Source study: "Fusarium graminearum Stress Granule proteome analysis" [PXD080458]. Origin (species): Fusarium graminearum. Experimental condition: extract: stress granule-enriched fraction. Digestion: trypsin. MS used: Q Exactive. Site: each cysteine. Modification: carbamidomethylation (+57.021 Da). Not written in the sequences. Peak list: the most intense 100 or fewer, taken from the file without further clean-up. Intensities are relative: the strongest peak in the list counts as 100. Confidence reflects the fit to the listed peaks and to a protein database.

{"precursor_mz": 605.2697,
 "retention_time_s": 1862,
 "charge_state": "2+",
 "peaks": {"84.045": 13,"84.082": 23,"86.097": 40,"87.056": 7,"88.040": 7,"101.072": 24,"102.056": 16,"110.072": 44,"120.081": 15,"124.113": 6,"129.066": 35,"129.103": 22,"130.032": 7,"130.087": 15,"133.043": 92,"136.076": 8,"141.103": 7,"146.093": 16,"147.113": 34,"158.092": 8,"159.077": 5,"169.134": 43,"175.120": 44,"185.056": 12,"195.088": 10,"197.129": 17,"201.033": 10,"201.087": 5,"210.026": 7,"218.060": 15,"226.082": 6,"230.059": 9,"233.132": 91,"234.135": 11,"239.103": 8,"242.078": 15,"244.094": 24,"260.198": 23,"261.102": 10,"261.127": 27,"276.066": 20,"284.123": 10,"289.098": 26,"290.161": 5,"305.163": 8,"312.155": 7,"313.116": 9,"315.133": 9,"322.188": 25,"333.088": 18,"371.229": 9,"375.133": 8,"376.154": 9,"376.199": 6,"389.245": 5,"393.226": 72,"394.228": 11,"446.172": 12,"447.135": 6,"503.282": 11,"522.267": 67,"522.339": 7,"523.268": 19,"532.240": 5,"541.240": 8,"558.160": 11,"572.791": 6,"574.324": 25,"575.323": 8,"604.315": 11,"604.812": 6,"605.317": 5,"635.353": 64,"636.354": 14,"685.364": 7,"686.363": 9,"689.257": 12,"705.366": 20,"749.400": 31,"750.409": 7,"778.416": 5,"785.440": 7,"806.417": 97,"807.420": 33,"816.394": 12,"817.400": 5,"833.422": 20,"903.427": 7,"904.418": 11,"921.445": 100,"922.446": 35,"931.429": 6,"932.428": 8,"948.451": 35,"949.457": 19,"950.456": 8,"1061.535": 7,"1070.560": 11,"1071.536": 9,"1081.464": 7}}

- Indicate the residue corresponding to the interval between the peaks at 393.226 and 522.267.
  Subtraction gives 129.041, which matches the residue mass of glutamate (E) (129.043).

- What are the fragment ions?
    175.120 y1
  322.188 y2
  393.226 y3
  522.267 y4
  635.353 y5
  749.400 y6
  806.417 y7
  921.445 y8
  541.240 y9^2+
  129.066 b2
  289.098 b3
  158.092 y1-17
  305.163 y2-17
  376.199 y3-17
  903.427 y8-18
  904.418 y8-17
  532.240 y9-18^2+
  558.160 b6-17
  101.072 a2
  261.102 a3
  201.087 internal-EA
  218.060 internal-GC
  276.066 internal-CD
  333.088 internal-GCD
  84.045 immonium E-18
  86.097 immonium L/I
  87.056 immonium N
  88.040 immonium D
  102.056 immonium E
  120.081 immonium F
  133.043 immonium C(cam)
  394.228 y3 13C
  523.268 y4 13C
  636.354 y5 13C
  750.409 y6 13C
  807.420 y7 13C
  922.446 y8 13C

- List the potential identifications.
  AGCDGNLEAFR (firm)
Likely interfering peptide: M(+15.99)LDQMANEIK, 2+, precursor 604.79. Ions: y1 147.113, y2 260.198, b2 261.127, b3 376.154, y4 503.282, y5 574.324, y6 705.366, y7 833.422, y8 948.451, y9 1061.535